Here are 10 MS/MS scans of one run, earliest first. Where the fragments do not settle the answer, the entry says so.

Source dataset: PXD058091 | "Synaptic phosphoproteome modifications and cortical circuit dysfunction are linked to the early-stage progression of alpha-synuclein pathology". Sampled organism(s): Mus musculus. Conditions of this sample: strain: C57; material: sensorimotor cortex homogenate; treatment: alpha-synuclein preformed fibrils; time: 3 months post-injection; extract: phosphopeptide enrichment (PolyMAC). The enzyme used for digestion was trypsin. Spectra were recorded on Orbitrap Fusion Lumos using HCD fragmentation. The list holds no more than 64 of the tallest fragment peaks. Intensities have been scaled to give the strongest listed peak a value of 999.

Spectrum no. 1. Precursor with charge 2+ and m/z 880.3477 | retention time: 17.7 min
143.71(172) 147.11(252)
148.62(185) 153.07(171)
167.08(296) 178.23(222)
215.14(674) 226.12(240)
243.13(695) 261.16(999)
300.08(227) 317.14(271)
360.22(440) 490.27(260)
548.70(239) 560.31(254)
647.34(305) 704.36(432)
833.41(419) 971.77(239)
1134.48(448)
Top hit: LET[Phospho]SDGDEEGSAEVNK
Match confidence: low, 55%
Other candidates: LETS[Phospho]DGDEEGSAEVNK, low, 45%
What each peak is (best match): 147.11 -> y1, 215.14 -> a2, 243.13 -> b2, 261.16 -> y2, 360.22 -> y3, 560.31 -> y5, 647.34 -> y6, 704.36 -> y7, 833.41 -> y8, 1134.48 -> y11

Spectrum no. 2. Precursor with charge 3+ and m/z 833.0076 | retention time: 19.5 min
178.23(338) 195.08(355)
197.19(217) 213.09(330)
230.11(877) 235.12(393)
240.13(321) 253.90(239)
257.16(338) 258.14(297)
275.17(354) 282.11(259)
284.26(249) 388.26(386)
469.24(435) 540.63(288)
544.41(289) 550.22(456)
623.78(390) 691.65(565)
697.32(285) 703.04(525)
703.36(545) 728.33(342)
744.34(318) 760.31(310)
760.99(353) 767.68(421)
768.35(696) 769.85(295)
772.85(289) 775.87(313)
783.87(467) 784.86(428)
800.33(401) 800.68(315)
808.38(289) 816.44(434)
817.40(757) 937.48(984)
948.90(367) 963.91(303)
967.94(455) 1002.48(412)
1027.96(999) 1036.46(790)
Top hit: TQS[Phospho]S[Phospho]GQDGRPQEEPHAEDLQK
Match confidence: fairly high, 90%
Other candidates: nothing close
Error: +2.2 ppm
Bonds covered: 6 of 20
Residues whose order the peaks leave open: T1-Q2, S3-D7, G8-E13, P14-H15, A16-D18, Q20-K21
What each peak is: 213.09 -> b2-NH3, 230.11 -> b2, 257.16 -> y2-H2O, 258.14 -> y2-NH3, 275.17 -> y2, 388.26 -> y3, 469.24 -> y8^2, 550.22 -> int PHAED, 703.36 -> y6, 817.40 -> y14^2, 937.48 -> y8

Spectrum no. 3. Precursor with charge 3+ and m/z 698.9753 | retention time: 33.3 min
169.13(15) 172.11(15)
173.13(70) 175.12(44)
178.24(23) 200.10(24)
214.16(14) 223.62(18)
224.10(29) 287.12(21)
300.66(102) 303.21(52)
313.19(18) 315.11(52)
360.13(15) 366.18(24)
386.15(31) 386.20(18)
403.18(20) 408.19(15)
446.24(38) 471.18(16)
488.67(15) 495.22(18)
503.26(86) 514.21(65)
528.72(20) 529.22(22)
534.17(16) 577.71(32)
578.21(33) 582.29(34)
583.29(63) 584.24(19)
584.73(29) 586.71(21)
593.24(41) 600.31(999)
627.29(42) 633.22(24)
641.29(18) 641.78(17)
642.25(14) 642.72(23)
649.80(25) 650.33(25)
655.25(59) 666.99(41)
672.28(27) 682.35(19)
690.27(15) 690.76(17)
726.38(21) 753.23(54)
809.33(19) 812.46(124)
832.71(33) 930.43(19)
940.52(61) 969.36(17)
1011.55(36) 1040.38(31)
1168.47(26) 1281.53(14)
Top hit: QGS[Phospho]KEC[Carbamidomethyl]PGC[Carbamidomethyl]AQLVPGPSSR
Match confidence: fairly high, 90%
Other candidates: nothing close
Error: +0.8 ppm
Bonds covered: 7 of 18
Residues whose order the peaks leave open: Q1-C9, L12-V13, P16-S18
What each peak is: 172.11 -> int AQ-CO, 175.12 -> y1, 200.10 -> int AQ, 223.62 -> y4^2, 300.66 -> y6^2, 313.19 -> int AQL, 315.11 -> int C[Carbamidomethyl]PG, 360.13 -> int C[Carbamidomethyl]AQ, 386.15 -> int PGC[Carbamidomethyl]A, 446.24 -> y4, 503.26 -> y5, 514.21 -> int PGC[Carbamidomethyl]AQ, 534.17 -> b9-NH3^2, 578.21 -> b10^2, 583.29 -> y6-NH3, 593.24 -> b11-H3PO4^2, 600.31 -> y6, 633.22 -> b11-H2O^2, 672.28 -> b6-H3PO4, 682.35 -> y7-NH3, 753.23 -> b6-NH3, 812.46 -> y8, 940.52 -> y9, 1011.55 -> y10

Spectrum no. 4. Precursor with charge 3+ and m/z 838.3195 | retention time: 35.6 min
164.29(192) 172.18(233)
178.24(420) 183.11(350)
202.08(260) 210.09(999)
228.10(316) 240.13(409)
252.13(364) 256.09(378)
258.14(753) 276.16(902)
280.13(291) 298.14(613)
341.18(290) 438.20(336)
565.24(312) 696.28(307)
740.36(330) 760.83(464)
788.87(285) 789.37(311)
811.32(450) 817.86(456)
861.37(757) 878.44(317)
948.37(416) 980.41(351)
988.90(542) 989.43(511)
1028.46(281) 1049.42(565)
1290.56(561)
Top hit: AS[Phospho]SIDS[Phospho]ASNTELQTHDMSSDEK
Match confidence: low, 55%
Other candidates: ASS[Phospho]IDS[Phospho]ASNTELQTHDMSSDEK, low, 40%
What each peak is (best match): 202.08 -> int SN, 228.10 -> b3-H3PO4, 258.14 -> y2-H2O, 276.16 -> y2, 341.18 -> b4-H3PO4, 565.24 -> y5, 696.28 -> y6, 760.83 -> y13^2, 811.32 -> y7, 817.86 -> y14^2, 861.37 -> y15^2, 948.37 -> y8, 988.90 -> y18-H3PO4^2, 1049.42 -> y9, 1290.56 -> y11

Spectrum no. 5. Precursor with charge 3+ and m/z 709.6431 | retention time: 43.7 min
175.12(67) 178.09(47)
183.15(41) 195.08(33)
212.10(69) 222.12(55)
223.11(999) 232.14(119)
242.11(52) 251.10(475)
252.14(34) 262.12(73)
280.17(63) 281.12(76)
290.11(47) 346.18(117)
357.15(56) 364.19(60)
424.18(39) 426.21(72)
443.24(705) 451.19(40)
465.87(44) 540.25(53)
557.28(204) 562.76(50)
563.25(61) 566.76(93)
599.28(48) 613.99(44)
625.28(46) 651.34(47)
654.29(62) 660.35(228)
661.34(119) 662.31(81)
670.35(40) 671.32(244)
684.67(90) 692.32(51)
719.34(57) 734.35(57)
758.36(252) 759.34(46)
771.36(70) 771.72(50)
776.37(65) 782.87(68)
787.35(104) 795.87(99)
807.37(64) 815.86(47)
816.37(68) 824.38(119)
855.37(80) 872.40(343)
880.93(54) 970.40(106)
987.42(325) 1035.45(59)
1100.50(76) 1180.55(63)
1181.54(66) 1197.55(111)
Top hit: SYLGPGSTS[Phospho]PLDNSNNPNGR
Match confidence: medium, 80%
Other candidates: SYLGPGST[Phospho]SPLDNSNNPNGR, very low, 15%
What each peak is (best match): 175.12 -> y1, 212.10 -> int NP, 222.12 -> y4^2, 223.11 -> a2, 232.14 -> y2, 242.11 -> int PGS, 251.10 -> b2, 346.18 -> y3, 364.19 -> b3, 426.21 -> y4-NH3, 443.24 -> y4, 540.25 -> y5-NH3, 557.28 -> y5, 599.28 -> y11^2, 654.29 -> y6-NH3, 662.31 -> b7, 671.32 -> y6, 758.36 -> y7, 855.37 -> y8-NH3, 872.40 -> y8, 970.40 -> y9-NH3, 987.42 -> y9, 1100.50 -> y10, 1180.55 -> y11-NH3, 1181.54 -> y11-NH3 iso1, 1197.55 -> y11

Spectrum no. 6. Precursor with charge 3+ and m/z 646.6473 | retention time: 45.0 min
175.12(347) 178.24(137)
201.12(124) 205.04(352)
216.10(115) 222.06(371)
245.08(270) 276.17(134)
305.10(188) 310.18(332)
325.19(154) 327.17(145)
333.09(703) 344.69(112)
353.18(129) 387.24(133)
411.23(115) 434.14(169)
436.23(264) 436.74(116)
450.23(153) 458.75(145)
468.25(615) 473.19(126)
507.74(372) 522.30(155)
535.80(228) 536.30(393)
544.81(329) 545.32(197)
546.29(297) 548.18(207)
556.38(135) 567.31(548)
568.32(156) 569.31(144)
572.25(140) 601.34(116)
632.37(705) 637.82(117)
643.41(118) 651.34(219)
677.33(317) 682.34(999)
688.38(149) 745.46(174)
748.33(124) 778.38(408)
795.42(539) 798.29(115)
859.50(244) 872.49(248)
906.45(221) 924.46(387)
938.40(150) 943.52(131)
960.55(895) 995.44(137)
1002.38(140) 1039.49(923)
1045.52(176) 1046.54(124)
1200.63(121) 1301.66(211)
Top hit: FKKS[Phospho]QSIDEIDVGTYK
Match confidence: low, 55%
Other candidates: FKKSQS[Phospho]IDEIDVGTYK, low, 45%
What each peak is (best match): 276.17 -> b2, 310.18 -> y2, 344.69 -> b6-H3PO4^2, 387.24 -> b3-NH3, 411.23 -> y3, 458.75 -> b8-H3PO4^2, 468.25 -> y4, 473.19 -> int DEID, 507.74 -> b8^2, 567.31 -> y5, 572.25 -> b9^2, 682.34 -> y6, 688.38 -> b6-H3PO4, 795.42 -> y7, 906.45 -> y8-H2O, 924.46 -> y8, 1039.49 -> y9, 1045.52 -> b9-H3PO4

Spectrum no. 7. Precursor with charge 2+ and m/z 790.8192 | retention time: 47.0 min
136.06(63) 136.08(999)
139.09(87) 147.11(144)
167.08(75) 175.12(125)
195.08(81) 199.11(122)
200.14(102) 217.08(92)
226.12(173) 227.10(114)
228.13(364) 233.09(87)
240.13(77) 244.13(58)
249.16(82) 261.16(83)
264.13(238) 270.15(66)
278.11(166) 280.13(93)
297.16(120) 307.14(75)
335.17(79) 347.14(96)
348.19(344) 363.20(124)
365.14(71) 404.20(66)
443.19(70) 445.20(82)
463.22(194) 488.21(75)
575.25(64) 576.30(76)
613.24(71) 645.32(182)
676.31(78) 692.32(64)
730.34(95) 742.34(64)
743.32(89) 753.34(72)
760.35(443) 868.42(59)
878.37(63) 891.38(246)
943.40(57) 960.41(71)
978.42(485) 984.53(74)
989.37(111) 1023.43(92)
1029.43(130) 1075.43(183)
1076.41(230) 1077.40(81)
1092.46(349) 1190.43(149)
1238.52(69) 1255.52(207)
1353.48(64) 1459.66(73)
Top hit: GGLYNSMDS[Phospho]LDSNK
Match confidence: high, 99%
Other candidates: nothing close
Error: +0.8 ppm
Bonds covered: 9 of 13
Residues whose order the peaks leave open: G1-L3, M7-S9
What each peak is: 136.08 -> Y immonium, 147.11 -> y1, 200.14 -> a3, 228.13 -> b3, 244.13 -> y2-NH3, 261.16 -> y2, 278.11 -> int YN, 347.14 -> int YNS-H2O, 348.19 -> y3, 365.14 -> int YNS, 445.20 -> y4-H2O, 463.22 -> y4, 488.21 -> b5-NH3, 575.25 -> b6-NH3, 576.30 -> y5, 645.32 -> y6-H3PO4, 760.35 -> y7-H3PO4, 891.38 -> y8-H3PO4, 978.42 -> y9-H3PO4, 989.37 -> y8, 1076.41 -> y9, 1092.46 -> y10-H3PO4, 1190.43 -> y10, 1255.52 -> y11-H3PO4, 1353.48 -> y11

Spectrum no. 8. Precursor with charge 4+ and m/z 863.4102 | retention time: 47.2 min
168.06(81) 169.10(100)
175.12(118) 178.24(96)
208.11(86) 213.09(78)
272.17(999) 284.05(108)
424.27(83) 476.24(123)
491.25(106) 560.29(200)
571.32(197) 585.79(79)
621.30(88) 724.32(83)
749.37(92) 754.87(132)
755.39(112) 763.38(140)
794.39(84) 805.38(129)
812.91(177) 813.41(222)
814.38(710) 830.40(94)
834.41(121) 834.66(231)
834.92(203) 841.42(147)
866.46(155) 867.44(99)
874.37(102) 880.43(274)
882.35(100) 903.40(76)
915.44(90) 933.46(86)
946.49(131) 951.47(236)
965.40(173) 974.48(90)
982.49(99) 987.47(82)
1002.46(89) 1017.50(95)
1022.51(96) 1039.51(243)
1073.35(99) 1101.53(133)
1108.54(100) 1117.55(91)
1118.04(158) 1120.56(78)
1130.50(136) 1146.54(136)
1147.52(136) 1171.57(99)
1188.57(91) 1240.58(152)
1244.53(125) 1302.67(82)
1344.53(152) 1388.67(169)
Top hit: RLTEAPSC[Carbamidomethyl]SVSISHVGPIADSS[Phospho]PAASSSKSQEK
Match confidence: medium, 80%
Other candidates: RLTEAPSC[Carbamidomethyl]SVSISHVGPIADS[Phospho]SPAASSSKSQEK, very low, 20%
What each peak is (best match): 476.24 -> y9^2, 491.25 -> y4, 560.29 -> y11^2, 571.32 -> b5, 585.79 -> b11-H2O^2, 754.87 -> b14-NH3^2, 763.38 -> b14^2, 812.91 -> b15^2, 813.41 -> b15^2 iso1, 841.42 -> b16^2, 880.43 -> y8, 915.44 -> b8, 933.46 -> y9-H2O, 946.49 -> b18^2, 951.47 -> y9, 987.47 -> b29^3, 1002.46 -> b9, 1022.51 -> y10, 1039.51 -> b20^2, 1101.53 -> b10, 1117.55 -> b22-H3PO4^2, 1118.04 -> b22-H3PO4^2 iso1, 1188.57 -> b11, 1388.67 -> b13

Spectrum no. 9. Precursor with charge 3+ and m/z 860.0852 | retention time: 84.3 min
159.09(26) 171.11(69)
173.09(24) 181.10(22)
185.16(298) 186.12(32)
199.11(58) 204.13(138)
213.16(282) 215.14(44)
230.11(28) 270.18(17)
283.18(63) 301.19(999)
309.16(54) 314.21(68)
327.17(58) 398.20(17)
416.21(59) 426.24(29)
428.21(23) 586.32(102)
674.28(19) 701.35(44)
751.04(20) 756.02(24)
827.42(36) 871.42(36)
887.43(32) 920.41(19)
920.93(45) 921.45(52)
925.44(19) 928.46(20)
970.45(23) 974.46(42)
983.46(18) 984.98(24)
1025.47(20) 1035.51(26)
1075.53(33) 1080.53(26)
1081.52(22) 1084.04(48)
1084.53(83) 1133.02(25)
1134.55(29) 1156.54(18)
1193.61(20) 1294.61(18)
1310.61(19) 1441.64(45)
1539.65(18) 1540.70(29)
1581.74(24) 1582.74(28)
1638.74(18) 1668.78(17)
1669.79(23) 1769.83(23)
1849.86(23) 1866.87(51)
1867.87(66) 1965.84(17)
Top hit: VLTPTQVMNRPSS[Phospho]ISWDGLDPGK
Match confidence: low, 50%
Other candidates: VLTPTQVMNRPS[Phospho]SISWDGLDPGK, low, 45%
What each peak is (best match): 159.09 -> W immonium, 171.11 -> int GL, 181.10 -> int TP-H2O, 185.16 -> a2, 186.12 -> y2-H2O, 199.11 -> int TP, 204.13 -> y2, 213.16 -> b2, 215.14 -> int LT, 230.11 -> int TQ, 283.18 -> y3-H2O, 301.19 -> y3, 309.16 -> int PTQ-H2O, 314.21 -> b3, 327.17 -> int PTQ, 398.20 -> y4-H2O, 416.21 -> y4, 426.24 -> int PTQV, 428.21 -> int TPTQ, 586.32 -> y6, 701.35 -> y7, 827.42 -> p-H3PO4^3, 871.42 -> y16-H3PO4^2, 887.43 -> y8, 920.41 -> y16^2, 974.46 -> y9, 984.98 -> y18-H3PO4^2, 1025.47 -> b18^2, 1035.51 -> y19-H3PO4^2, 1084.04 -> y20-H3PO4^2, 1084.53 -> y20-H3PO4^2 iso1, 1133.02 -> y20^2, 1134.55 -> y21-H3PO4^2

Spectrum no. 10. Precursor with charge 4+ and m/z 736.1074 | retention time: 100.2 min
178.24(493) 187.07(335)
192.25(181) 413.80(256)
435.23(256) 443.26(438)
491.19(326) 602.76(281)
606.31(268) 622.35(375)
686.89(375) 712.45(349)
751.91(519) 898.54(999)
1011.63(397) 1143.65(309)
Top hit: ADEQLKQSLS[Phospho]EMEETMLSVLRPAQK
Match confidence: low, 45%
Other candidates: ADEQLKQS[Phospho]LSEMEETMLSVLRPAQK, low, 45%
What each peak is (best match): 187.07 -> b2, 443.26 -> y4, 606.31 -> b11-H3PO4^2, 622.35 -> y11^2, 686.89 -> y12^2, 712.45 -> y6, 898.54 -> y8, 1011.63 -> y9